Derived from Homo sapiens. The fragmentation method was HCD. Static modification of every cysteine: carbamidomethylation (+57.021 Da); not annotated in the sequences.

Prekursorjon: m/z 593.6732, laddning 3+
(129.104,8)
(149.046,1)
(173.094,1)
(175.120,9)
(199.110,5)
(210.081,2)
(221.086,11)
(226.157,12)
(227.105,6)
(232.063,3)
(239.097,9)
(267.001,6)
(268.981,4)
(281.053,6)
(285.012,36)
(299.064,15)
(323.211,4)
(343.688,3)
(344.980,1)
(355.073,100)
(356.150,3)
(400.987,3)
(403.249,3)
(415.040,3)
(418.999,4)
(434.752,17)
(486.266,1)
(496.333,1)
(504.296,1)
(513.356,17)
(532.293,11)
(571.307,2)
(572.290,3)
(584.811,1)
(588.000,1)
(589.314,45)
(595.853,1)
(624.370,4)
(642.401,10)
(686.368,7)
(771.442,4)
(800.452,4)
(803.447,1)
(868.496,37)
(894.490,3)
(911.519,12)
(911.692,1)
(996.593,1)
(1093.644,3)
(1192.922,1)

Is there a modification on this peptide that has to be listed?
No, none.

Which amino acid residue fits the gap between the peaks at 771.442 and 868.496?
The residue mass of proline (P) is 97.053, which matches the gap of 97.054.

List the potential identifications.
{"RVFEGPPKPEEPLKR": 0.99}

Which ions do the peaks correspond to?
y1 175.120
int(PE-CO) 199.110
int(PK) 226.157
int(PE) 227.105
int(PPK) 323.211
b6²⁺ 343.688
int(PEE) 356.150
b3 403.249
y7²⁺ 434.752
y4-NH3 496.333
a4 504.296
y4 513.356
b4 532.293
b5-H2O 571.307
b5-NH3 572.290
prec-NH3³⁺ 588.000
b5 589.314
y10²⁺ 595.853
y11²⁺ 624.370
y5 642.401
b6 686.368
y6 771.442
y14-NH3²⁺ 803.447
y7 868.496
b8-NH3 894.490
b8 911.519
y8 996.593
y9 1093.644

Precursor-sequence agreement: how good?
The deviation from the calculated m/z of 593.6686 is +7.8 ppm.

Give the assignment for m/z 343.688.
The peak at m/z 343.688 belongs to b6²⁺, i.e. the first 6 residues (RVFEGP), charge 2+.